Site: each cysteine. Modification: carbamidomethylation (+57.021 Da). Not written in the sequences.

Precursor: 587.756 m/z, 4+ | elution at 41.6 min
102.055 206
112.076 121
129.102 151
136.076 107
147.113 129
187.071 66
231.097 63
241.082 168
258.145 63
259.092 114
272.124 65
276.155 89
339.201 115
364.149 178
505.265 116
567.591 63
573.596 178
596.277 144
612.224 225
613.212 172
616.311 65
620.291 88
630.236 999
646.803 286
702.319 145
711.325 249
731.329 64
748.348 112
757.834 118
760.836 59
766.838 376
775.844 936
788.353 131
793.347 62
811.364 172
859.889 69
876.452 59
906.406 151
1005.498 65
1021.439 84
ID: QEEENPAEETGEEKQDTQEK
Confidence: almost certain, 99%
Monoisotopic mass: 2346.9935 Da
Intensity explained: 78%
Cleavages seen: 11 of 19
Protein's organism: Homo sapiens
Residues the ladder does not order: Q1-N5, G11-K14, T17-Q18
Peak assignments: [(102.055, "immonium E"), (129.102, "y(1)-H2O"), (147.113, "y(1)"), (187.071, "internal-GE"), (231.097, "internal-ET"), (241.082, "b(2)-NH3"), (258.145, "y(2)-H2O"), (259.092, "internal-EE"), (276.155, "y(2)"), (505.265, "y(4)"), (573.596, "y(15)+++"), (596.277, "y(10)++"), (612.224, "b(5)-H2O"), (613.212, "b(5)-NH3"), (620.291, "y(5)"), (630.236, "b(5)"), (646.803, "y(11)++"), (702.319, "y(12)-H2O++"), (711.325, "y(12)++"), (748.348, "y(6)"), (766.838, "y(13)-H2O++"), (775.844, "y(13)++"), (811.364, "y(14)++"), (859.889, "y(15)++")]

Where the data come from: Sample origin: Homo sapiens. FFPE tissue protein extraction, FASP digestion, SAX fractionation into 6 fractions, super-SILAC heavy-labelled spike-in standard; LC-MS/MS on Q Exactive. Sample conditions: material: prostate tissue, FFPE radical prostatectomy; extract: whole cell protein extract, FASP digest; method: super-SILAC spike-in, SAX fractionation, Q Exactive. Protease: trypsin. Fragmentation = HCD.